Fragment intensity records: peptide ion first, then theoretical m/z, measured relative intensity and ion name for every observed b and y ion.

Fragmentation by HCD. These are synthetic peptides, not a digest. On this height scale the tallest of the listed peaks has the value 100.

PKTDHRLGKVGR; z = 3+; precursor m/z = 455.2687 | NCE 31
175.119 (2) [y1]
226.155 (12) [b2]
327.203 (2) [b3]
393.259 (2) [y7²⁺]
442.230 (12) [b4]
461.788 (100) [y8²⁺]
516.325 (1) [y5]
519.302 (5) [y9²⁺]
569.826 (63) [y10²⁺]
629.409 (3) [y6]
633.873 (36) [y11²⁺]

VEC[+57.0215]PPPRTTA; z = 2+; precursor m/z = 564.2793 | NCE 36
229.118 (19) [b2]
321.682 (15) [y6²⁺]
370.208 (24) [y7²⁺]
389.149 (8) [b3]
448.251 (2) [y4]
450.224 (3) [y8²⁺]
545.304 (18) [y5]
642.357 (54) [y6]
739.410 (100) [y7]
899.440 (20) [y8]
1028.483 (2) [y9]

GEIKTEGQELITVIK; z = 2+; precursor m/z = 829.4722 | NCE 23
147.113 (18) [y1]
187.071 (5) [b2]
260.197 (22) [y2]
300.155 (12) [b3]
359.265 (9) [y3]
428.250 (15) [b4]
460.313 (26) [y4]
529.298 (17) [b5]
543.277 (5) [b10²⁺]
573.397 (8) [y5]
599.819 (7) [b11²⁺]
650.343 (10) [b12²⁺]
658.341 (23) [b6]
679.898 (52) [y12²⁺]
686.481 (6) [y6]
699.877 (7) [b13²⁺]
715.362 (5) [b7]
736.440 (100) [y13²⁺]
756.419 (7) [b14²⁺]
800.961 (3) [y14²⁺]
815.524 (6) [y7]
843.421 (5) [b8]
943.582 (5) [y8]
972.463 (6) [b9]
1000.604 (26) [y9]
1085.547 (7) [b10]
1129.646 (23) [y10]
1198.631 (14) [b11]
1230.694 (51) [y11]
1299.679 (5) [b12]
1358.789 (7) [y12]
1398.747 (12) [b13]
1511.832 (5) [b14]

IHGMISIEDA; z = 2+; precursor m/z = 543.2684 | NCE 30
205.082 (100) [y2]
251.150 (20) [b2]
308.172 (11) [b3]
320.168 (5) [b6²⁺]
334.124 (12) [y3]
376.710 (2) [b7²⁺]
439.212 (35) [b4]
552.296 (42) [b5]
639.328 (62) [b6]
752.412 (38) [b7]
881.455 (40) [b8]
996.482 (9) [b9]

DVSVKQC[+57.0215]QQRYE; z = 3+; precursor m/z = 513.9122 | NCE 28
148.060 (2) [y1]
215.103 (13) [b2]
302.135 (2) [b3]
467.225 (3) [y3]
570.267 (22) [y8²⁺]
595.283 (4) [y4]
619.801 (9) [y9²⁺]
663.317 (100) [y10²⁺]
723.342 (2) [y5]
883.373 (4) [y6]
1011.431 (5) [y7]
1139.526 (1) [y8]

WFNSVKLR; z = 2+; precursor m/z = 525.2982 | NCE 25
175.119 (8) [y1]
288.203 (7) [y2]
334.155 (25) [b2]
358.724 (18) [y6²⁺]
416.298 (12) [y3]
432.259 (29) [y7²⁺]
448.198 (6) [b3]
515.366 (10) [y4]
535.230 (3) [b4]
602.398 (20) [y5]
634.298 (1) [b5]
716.441 (100) [y6]
863.510 (27) [y7]

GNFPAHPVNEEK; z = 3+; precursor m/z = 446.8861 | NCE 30
147.113 (14) [y1]
172.072 (36) [b2]
276.155 (12) [y2]
319.140 (3) [b3]
358.185 (9) [y6²⁺]
405.198 (2) [y3]
426.714 (36) [y7²⁺]
462.233 (15) [y8²⁺]
467.730 (1) [b9²⁺]
510.759 (72) [y9²⁺]
519.241 (11) [y4]
584.293 (22) [y10²⁺]
618.309 (6) [y5]
715.362 (100) [y6]
852.421 (8) [y7]
923.458 (8) [y8]

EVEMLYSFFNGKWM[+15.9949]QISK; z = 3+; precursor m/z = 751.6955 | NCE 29
147.113 (26) [y1]
229.118 (28) [b2]
234.145 (20) [y2]
358.161 (16) [b3]
475.287 (10) [y4]
554.284 (10) [y9²⁺]
622.323 (11) [y5]
627.819 (12) [y10²⁺]
701.353 (19) [y11²⁺]
744.869 (52) [y12²⁺]
808.402 (14) [y6]
826.401 (100) [y13²⁺]
882.943 (64) [y14²⁺]
948.463 (27) [y15²⁺]
993.519 (14) [y8]
1012.984 (31) [y16²⁺]
1254.630 (15) [y10]
1488.730 (10) [y12]

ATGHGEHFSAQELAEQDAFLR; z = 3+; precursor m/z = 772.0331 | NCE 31
173.092 (8) [b2]
175.119 (20) [y1]
230.114 (3) [b3]
288.203 (17) [y2]
345.651 (9) [b7²⁺]
367.172 (7) [b4]
419.186 (9) [b8²⁺]
435.271 (9) [y3]
462.702 (16) [b9²⁺]
498.220 (14) [b10²⁺]
506.309 (33) [y4]
553.237 (14) [b6]
562.249 (50) [b11²⁺]
621.336 (28) [y5]
626.771 (90) [b12²⁺]
683.313 (26) [b13²⁺]
690.295 (22) [b7]
718.831 (5) [b14²⁺]
749.394 (39) [y6]
783.353 (4) [b15²⁺]
837.364 (12) [b8]
878.437 (60) [y7]
924.396 (8) [b9]
949.474 (100) [y8]
974.463 (4) [y17²⁺]
995.433 (16) [b10]
1062.558 (35) [y9]
1071.504 (3) [y19²⁺]
1123.492 (9) [b11]
1191.600 (24) [y10]
1252.534 (10) [b12]
1319.659 (6) [y11]
1365.618 (4) [b13]
1390.696 (3) [y12]
1477.728 (4) [y13]

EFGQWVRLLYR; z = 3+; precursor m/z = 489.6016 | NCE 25
175.119 (1) [y1]
277.118 (2) [b2]
338.182 (7) [y2]
360.729 (28) [y5²⁺]
410.264 (34) [y6²⁺]
451.266 (4) [y3]
503.303 (100) [y7²⁺]
564.350 (5) [y4]
567.333 (11) [y8²⁺]
595.843 (90) [y9²⁺]
669.378 (6) [y10²⁺]

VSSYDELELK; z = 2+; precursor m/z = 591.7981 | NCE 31
147.113 (12) [y1]
187.108 (39) [b2]
260.197 (22) [y2]
389.239 (15) [y3]
455.232 (4) [y7²⁺]
502.324 (18) [y4]
631.366 (24) [y5]
746.393 (56) [y6]
909.456 (38) [y7]
996.488 (100) [y8]
1083.520 (87) [y9]

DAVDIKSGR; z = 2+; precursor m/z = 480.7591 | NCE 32
175.119 (14) [y1]
187.071 (47) [b2]
224.137 (2) [y4²⁺]
232.140 (4) [y2]
280.679 (12) [y5²⁺]
286.140 (14) [b3]
319.172 (30) [y3]
338.193 (20) [y6²⁺]
387.727 (26) [y7²⁺]
401.167 (19) [b4]
423.246 (14) [y8²⁺]
447.267 (54) [y4]
560.352 (50) [y5]
675.378 (100) [y6]
774.447 (25) [y7]